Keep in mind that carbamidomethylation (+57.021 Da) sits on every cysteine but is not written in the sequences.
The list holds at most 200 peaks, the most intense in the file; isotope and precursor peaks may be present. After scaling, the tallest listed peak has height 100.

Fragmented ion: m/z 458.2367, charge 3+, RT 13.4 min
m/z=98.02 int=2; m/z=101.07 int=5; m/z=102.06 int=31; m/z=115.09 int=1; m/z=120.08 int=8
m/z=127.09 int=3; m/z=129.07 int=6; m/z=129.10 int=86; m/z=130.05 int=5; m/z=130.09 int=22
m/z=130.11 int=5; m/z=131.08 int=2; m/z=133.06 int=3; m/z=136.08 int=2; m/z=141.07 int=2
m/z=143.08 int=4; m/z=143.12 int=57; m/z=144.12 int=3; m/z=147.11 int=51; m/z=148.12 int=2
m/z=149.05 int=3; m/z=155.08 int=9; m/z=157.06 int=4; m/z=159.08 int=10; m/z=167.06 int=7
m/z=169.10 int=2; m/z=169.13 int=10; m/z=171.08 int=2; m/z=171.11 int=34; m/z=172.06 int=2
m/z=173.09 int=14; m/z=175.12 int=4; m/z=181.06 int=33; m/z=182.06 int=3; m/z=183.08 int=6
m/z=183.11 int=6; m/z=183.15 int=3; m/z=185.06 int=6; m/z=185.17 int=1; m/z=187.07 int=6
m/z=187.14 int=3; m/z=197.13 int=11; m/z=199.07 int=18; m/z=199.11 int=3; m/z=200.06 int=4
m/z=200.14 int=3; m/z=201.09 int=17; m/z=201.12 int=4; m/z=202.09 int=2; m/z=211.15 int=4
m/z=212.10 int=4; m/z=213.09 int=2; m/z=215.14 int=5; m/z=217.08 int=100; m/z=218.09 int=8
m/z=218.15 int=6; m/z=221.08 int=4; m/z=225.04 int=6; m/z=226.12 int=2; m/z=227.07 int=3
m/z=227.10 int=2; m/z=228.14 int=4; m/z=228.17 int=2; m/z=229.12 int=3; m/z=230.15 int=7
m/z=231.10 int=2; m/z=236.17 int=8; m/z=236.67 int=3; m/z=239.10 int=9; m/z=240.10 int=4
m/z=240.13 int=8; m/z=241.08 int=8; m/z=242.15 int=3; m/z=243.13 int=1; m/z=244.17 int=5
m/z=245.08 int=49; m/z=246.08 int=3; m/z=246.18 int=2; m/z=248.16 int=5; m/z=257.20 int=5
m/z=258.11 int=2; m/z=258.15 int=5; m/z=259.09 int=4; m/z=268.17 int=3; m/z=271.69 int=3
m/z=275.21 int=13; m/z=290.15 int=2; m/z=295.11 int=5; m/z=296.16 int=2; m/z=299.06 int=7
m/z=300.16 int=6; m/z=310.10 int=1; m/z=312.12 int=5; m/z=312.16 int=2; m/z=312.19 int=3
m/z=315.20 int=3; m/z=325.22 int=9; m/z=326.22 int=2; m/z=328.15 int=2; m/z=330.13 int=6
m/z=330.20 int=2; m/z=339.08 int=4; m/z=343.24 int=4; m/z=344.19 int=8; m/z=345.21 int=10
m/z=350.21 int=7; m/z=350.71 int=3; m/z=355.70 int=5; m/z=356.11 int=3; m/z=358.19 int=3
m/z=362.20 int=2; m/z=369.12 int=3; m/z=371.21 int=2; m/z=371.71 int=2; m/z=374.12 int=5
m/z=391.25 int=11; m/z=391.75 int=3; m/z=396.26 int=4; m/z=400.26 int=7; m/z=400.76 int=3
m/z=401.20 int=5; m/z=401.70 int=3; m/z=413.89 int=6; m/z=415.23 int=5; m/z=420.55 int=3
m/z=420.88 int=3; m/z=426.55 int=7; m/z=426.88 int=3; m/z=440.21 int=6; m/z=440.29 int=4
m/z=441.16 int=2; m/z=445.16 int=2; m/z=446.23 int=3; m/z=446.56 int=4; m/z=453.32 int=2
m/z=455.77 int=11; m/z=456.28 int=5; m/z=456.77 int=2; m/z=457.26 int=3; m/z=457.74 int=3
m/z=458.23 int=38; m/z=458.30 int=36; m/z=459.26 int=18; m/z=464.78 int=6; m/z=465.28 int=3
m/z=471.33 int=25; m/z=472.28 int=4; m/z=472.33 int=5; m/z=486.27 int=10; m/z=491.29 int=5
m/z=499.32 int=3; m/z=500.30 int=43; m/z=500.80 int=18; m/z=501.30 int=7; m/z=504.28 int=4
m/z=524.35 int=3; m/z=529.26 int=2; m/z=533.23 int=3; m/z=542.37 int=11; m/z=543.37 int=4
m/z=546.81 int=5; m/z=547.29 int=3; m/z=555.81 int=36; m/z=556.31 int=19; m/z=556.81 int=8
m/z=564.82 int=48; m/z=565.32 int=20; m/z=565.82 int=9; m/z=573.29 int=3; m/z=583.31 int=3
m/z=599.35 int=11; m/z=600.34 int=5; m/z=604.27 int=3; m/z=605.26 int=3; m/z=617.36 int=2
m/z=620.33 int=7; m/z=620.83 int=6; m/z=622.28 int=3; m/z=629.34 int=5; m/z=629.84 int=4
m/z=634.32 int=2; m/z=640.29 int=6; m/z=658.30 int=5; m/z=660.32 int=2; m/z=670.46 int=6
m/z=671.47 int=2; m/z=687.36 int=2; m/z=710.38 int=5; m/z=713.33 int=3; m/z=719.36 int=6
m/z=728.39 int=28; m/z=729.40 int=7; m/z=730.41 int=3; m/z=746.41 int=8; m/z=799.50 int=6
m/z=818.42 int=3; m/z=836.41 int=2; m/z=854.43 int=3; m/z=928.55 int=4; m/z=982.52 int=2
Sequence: DEEAEEKAPVKK
P(correct): 99%
Calculated mass: 1371.6882 Da | Bonds covered: 10 of 11 | Protein match: Nucleophosmin (NPM1, P06748) | Position in protein: 183-194
Fragment ions: [(102.06, "imm E"), (129.10, "y1-H2O"), (130.09, "y1-NH3"), (130.11, "y1-H2O isotope"), (147.11, "y1"), (148.12, "y1 isotope"), (169.10, "internal AP"), (169.13, "internal PV-CO"), (173.09, "internal EA-CO"), (183.08, "internal EA-H2O"), (197.13, "internal PV"), (200.14, "internal KA"), (201.09, "internal EA"), (202.09, "internal EA isotope"), (217.08, "a2"), (218.09, "a2 isotope"), (227.07, "b2-H2O"), (228.17, "internal VK"), (230.15, "internal EK-CO"), (231.10, "internal EE-CO"), (236.17, "y4^2"), (236.67, "y4^2 isotope"), (240.13, "internal EK-H2O"), (241.08, "internal EE-H2O"), (245.08, "b2"), (246.08, "b2 isotope"), (257.20, "y2-H2O"), (258.15, "internal EK"), (259.09, "internal EE"), (268.17, "internal APV"), (271.69, "y5^2"), (275.21, "y2"), (312.12, "internal EEA-H2O"), (325.22, "internal PVK"), (326.22, "internal PVK isotope"), (330.13, "internal EEA"), (356.11, "b3-H2O"), (374.12, "b3"), (391.25, "y7-H2O^2"), (391.75, "y7-H2O^2 isotope"), (396.26, "internal KAPV"), (400.26, "y7^2"), (400.76, "y7^2 isotope"), (445.16, "b4"), (453.32, "y4-H2O"), (455.77, "y8-H2O^2"), (456.28, "y8-H2O^2 isotope"), (456.77, "y8-H2O^2 2nd isotope"), (458.23, "internal AEEK"), (464.78, "y8^2"), (465.28, "y8^2 isotope"), (471.33, "y4"), (472.33, "y4 isotope"), (491.29, "y9-H2O^2"), (500.30, "y9^2"), (500.80, "y9^2 isotope"), (501.30, "y9^2 2nd isotope"), (542.37, "y5"), (543.37, "y5 isotope"), (555.81, "y10-H2O^2"), (556.31, "y10-H2O^2 isotope"), (556.81, "y10-H2O^2 2nd isotope"), (564.82, "y10^2"), (565.32, "y10^2 isotope"), (565.82, "y10^2 2nd isotope"), (620.33, "y11-H2O^2"), (620.83, "y11-H2O^2 isotope"), (629.34, "y11^2"), (629.84, "y11^2 isotope"), (670.46, "y6"), (671.47, "y6 isotope"), (799.50, "y7"), (928.55, "y8")]

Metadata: The sample derives from Homo sapiens. Conditions of this sample: strain: UT-7; material: cultured cells; fraction: SCX fraction 1; method: Q Exactive, label-free. The peptide ions were fragmented by HCD.